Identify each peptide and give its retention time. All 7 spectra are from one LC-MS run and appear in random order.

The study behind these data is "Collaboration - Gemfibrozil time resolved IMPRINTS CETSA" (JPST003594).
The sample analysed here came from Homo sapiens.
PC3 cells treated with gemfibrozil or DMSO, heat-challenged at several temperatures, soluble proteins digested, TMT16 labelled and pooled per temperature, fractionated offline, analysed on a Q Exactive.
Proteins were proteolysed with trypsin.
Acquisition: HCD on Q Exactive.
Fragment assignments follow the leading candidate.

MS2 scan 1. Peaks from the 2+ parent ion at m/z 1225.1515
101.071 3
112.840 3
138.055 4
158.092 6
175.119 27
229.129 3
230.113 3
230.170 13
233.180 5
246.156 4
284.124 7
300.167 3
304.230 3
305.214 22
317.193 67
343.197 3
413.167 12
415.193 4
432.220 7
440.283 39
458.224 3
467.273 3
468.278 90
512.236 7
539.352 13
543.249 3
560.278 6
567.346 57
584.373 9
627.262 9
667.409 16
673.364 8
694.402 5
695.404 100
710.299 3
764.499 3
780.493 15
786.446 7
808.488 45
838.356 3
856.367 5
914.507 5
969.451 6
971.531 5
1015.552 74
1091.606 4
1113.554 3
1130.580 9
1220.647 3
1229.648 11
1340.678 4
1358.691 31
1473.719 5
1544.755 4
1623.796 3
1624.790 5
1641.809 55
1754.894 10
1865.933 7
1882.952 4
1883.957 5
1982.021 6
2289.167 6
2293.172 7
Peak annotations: 175.119 (y1 +R), 246.156 (y2 +A), 317.193 (y3 +A), 432.220 (y4 +D), 560.278 (y5 +Q), 673.364 (y6 +L), 786.446 (y7 +L), 914.507 (y8 +Q), 1015.552 (y9 +T), 1130.580 (y10 +D), 1229.648 (y11 +V), 1358.691 (y12 +E), 1473.719 (y13 +D), 1544.755 (y14 +A), 1641.809 (y15 +P), 1754.894 (y16 +L), 1882.952 (y17 +Q), 1982.021 (y18 +V), 468.278 (b1 +[TMTpro]-Y), 567.346 (b2 +V), 695.404 (b3 +Q), 808.488 (b4 +L), 1091.606 (b7 +PAD), 1220.647 (b8 +E), 158.092 (y1-NH3), 229.129 (y2-NH3), 300.167 (y3-NH3), 415.193 (y4-NH3), 543.249 (y5-NH3), 1113.554 (y10-NH3), 1340.678 (y12-H2O), 1623.796 (y15-H2O), 1624.790 (y15-NH3), 1865.933 (y17-NH3), 440.283 (a1), 539.352 (a2), 667.409 (a3), 780.493 (a4), 230.113 (internal TQ), 284.124 (internal PAD), 343.197 (internal TQL), 413.167 (internal PADE), 458.224 (internal DTQL), 512.236 (internal PADEV), 627.262 (internal PADEVD), 101.071 (imm Q), 305.214 (intact tag), 1883.957 (y17 iso1)
Peptide matches: {"[TMTpro]-YVQLPADEVDTQLLQDAAR": "99%"}
RT (min): 65.5

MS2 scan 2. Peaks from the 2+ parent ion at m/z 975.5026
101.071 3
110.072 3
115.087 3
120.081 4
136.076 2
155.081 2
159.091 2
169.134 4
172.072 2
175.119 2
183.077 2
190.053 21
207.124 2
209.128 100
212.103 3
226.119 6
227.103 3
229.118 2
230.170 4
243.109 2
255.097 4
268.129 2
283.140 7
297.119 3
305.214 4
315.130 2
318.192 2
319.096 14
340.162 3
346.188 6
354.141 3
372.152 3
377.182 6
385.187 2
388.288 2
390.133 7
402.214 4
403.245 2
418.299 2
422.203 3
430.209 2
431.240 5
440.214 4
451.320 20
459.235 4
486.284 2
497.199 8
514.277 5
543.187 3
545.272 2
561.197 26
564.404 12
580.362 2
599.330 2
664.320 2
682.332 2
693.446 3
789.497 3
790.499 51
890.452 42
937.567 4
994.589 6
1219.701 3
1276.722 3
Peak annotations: 451.320 (y1 +K[TMTpro]), 564.404 (y2 +L), 693.446 (y3 +E), 790.499 (y4 +P), 937.567 (y5 +F), 994.589 (y6 +G), 1219.701 (y8 +PQ), 1276.722 (y9 +G), 190.053 (b1 +[Acetyl]-M[Oxidation]), 319.096 (b2 +E), 390.133 (b3 +A), 561.197 (b5 +NG), 255.097 (b2-CH4SO), 497.199 (b5-CH4SO), 543.187 (b5-H2O), 243.109 (internal ANG), 283.140 (internal GPQ), 297.119 (internal EAN-H2O), 315.130 (internal EAN), 340.162 (internal GPQG), 372.152 (internal EANG), 430.209 (internal PQGF), 101.071 (imm Q), 120.081 (imm F), 305.214 (intact tag)
Peptide matches: {"[Acetyl]-M[Oxidation]EANGLGPQGFPELK[TMTpro]": "99%"}
RT (min): 65.5

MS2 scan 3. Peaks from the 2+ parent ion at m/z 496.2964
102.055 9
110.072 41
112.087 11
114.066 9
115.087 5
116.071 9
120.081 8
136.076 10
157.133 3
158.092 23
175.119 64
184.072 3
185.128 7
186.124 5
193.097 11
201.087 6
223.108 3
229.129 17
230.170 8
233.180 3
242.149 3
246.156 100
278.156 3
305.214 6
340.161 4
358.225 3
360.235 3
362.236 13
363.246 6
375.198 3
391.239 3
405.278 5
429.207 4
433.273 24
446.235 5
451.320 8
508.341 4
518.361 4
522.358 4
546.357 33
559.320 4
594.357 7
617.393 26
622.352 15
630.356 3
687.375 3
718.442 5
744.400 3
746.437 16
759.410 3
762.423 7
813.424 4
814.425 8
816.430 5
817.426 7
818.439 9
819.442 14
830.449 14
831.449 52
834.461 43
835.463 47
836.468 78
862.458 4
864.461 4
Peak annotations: 175.119 (y1 +R), 246.156 (y2 +A), 375.198 (y3 +E), 446.235 (y4 +A), 559.320 (y5 +L), 630.356 (y6 +A), 362.236 (b1 +[TMTpro]-G), 433.273 (b2 +A), 546.357 (b3 +L), 617.393 (b4 +A), 746.437 (b5 +E), 158.092 (y1-NH3), 229.129 (y2-NH3), 429.207 (y4-NH3), 405.278 (a2), 518.361 (a3), 718.442 (a5), 102.055 (imm E), 112.087 (imm R-NH3), 305.214 (intact tag)
Peptide matches: {"[TMTpro]-GALAEAR": "99%"}
RT (min): 29.0

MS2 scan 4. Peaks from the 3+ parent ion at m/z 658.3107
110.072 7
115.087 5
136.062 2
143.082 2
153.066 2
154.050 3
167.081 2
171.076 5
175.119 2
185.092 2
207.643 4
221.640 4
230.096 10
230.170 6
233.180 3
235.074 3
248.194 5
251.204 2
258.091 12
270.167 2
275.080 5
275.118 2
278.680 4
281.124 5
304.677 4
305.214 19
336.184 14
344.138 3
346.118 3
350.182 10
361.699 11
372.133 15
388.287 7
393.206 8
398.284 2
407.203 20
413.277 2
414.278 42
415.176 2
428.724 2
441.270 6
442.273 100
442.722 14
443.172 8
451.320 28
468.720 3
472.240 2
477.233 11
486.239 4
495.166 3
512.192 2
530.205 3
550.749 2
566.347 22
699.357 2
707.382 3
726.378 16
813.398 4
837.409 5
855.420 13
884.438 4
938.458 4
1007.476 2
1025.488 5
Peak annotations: 451.320 (y1 +K[TMTpro]), 566.347 (y2 +D), 726.378 (y3 +C[Carbamidomethyl]), 855.420 (y4 +E), 442.273 (b1 +[TMTpro]-H), 221.640 (b1^2+), 270.167 (b2^2+ +P), 699.357 (b3 +C[Carbamidomethyl]), 350.182 (b3^2+), 813.398 (b4 +N), 407.203 (b4^2+), 884.438 (b5 +A), 442.722 (b5^2+), 486.239 (b6^2+ +S), 837.409 (y4-H2O), 938.458 (y5-CH4SO), 1025.488 (y6-CH4SO), 477.233 (b6-H2O^2+), 550.749 (b7-H2O^2+), 414.278 (a1), 230.096 (internal PC[Carbamidomethyl]-CO), 235.074 (internal SM[Oxidation]), 258.091 (internal PC[Carbamidomethyl]), 275.080 (internal C[Carbamidomethyl]N), 346.118 (internal C[Carbamidomethyl]NA), 372.133 (internal PC[Carbamidomethyl]N), 443.172 (internal PC[Carbamidomethyl]NA), 530.205 (internal PC[Carbamidomethyl]NAS), 110.072 (imm H), 305.214 (intact tag)
Peptide matches: {"[TMTpro]-HPC[Carbamidomethyl]NASM[Oxidation]EC[Carbamidomethyl]DK[TMTpro]": "99%"}
RT (min): 23.2

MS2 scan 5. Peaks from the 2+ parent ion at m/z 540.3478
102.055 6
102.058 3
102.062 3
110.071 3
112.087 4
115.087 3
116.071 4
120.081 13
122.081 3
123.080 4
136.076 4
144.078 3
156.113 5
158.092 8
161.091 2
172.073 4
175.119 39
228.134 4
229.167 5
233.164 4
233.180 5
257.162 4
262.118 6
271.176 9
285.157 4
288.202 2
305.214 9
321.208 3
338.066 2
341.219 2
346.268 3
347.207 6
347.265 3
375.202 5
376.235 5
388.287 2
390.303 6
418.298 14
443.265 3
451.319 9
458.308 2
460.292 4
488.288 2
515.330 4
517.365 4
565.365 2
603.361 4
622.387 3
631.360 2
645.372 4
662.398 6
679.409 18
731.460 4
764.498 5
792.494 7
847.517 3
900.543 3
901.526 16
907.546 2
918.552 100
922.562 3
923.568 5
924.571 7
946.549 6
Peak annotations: 175.119 (y1 +R), 288.202 (y2 +L), 458.308 (y4 +GL), 515.330 (y5 +G), 662.398 (y6 +F), 418.298 (b1 +[TMTpro]-L), 565.365 (b2 +F), 622.387 (b3 +G), 679.409 (b4 +G), 792.494 (b5 +L), 158.092 (y1-NH3), 271.176 (y2-NH3), 645.372 (y6-NH3), 390.303 (a1), 764.498 (a5), 228.134 (internal GGL), 262.118 (internal FGG), 341.219 (internal GGLL), 375.202 (internal FGGL), 112.087 (imm R-NH3), 120.081 (imm F), 305.214 (intact tag)
Peptide matches: {"[TMTpro]-LFGGLLR": "99%"}
RT (min): 61.5

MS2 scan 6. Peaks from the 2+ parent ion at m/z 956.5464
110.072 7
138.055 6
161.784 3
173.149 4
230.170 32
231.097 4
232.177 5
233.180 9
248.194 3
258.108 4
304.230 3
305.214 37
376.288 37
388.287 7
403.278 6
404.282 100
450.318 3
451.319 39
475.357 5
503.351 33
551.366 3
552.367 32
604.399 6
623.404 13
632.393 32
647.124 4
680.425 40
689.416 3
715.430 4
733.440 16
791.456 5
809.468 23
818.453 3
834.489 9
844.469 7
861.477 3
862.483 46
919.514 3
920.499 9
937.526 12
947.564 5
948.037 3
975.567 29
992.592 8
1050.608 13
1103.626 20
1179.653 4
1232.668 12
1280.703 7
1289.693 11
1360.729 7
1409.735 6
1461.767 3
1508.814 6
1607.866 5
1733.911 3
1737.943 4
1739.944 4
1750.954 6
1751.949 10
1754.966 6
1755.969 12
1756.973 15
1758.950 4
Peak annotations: 451.319 (y1 +K[TMTpro]), 552.367 (y2 +T), 623.404 (y3 +A), 680.425 (y4 +G), 809.468 (y5 +E), 937.526 (y6 +Q), 1050.608 (y7 +L), 1179.653 (y8 +E), 1280.703 (y9 +T), 1409.735 (y10 +E), 1508.814 (y11 +V), 404.282 (b1 +[TMTpro]-V), 503.351 (b2 +V), 632.393 (b3 +E), 733.440 (b4 +T), 862.483 (b5 +E), 975.567 (b6 +L), 1103.626 (b7 +Q), 1232.668 (b8 +E), 1289.693 (b9 +G), 1360.729 (b10 +A), 1461.767 (b11 +T), 791.456 (y5-H2O), 919.514 (y6-H2O), 920.499 (y6-NH3), 715.430 (b4-H2O), 844.469 (b5-H2O), 376.288 (a1), 475.357 (a2), 604.399 (a3), 834.489 (a5), 948.037 (precursor-NH3^2+), 231.097 (internal ET), 258.108 (internal QE), 305.214 (intact tag)
Peptide matches: {"[TMTpro]-VVETELQEGATK[TMTpro]": "99%"}
RT (min): 48.2

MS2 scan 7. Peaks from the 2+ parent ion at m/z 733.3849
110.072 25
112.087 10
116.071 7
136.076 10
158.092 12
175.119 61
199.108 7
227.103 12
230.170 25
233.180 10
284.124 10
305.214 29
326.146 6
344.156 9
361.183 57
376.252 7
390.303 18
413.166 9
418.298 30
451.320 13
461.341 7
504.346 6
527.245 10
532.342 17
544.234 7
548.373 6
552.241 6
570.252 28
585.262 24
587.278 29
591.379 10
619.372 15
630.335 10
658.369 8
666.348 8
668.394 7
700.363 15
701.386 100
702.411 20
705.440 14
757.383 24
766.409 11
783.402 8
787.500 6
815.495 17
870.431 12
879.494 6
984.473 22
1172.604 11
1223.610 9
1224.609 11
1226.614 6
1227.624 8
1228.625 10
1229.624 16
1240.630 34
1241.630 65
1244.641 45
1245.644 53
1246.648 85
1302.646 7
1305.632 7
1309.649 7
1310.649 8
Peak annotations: 175.119 (y1 +R), 361.183 (y3 +GE), 587.278 (y5 +PE), 700.363 (y6 +L), 418.298 (b1 +[TMTpro]-L), 532.342 (b2 +N), 619.372 (b3 +S), 766.409 (b4 +M[Oxidation]), 879.494 (b5 +L), 158.092 (y1-NH3), 344.156 (y3-NH3), 570.252 (y5-NH3), 783.402 (y7-CH4SO), 870.431 (y8-CH4SO), 984.473 (y9-CH4SO), 702.411 (b4-CH4SO), 815.495 (b5-CH4SO), 390.303 (a1), 504.346 (a2), 591.379 (a3), 701.386 (precursor-CH4SO^2+), 284.124 (internal PEG), 413.166 (internal PEGE), 112.087 (imm R-NH3), 305.214 (intact tag)
Peptide matches: {"[TMTpro]-LNSM[Oxidation]LPEGER": "99%"}
RT (min): 38.7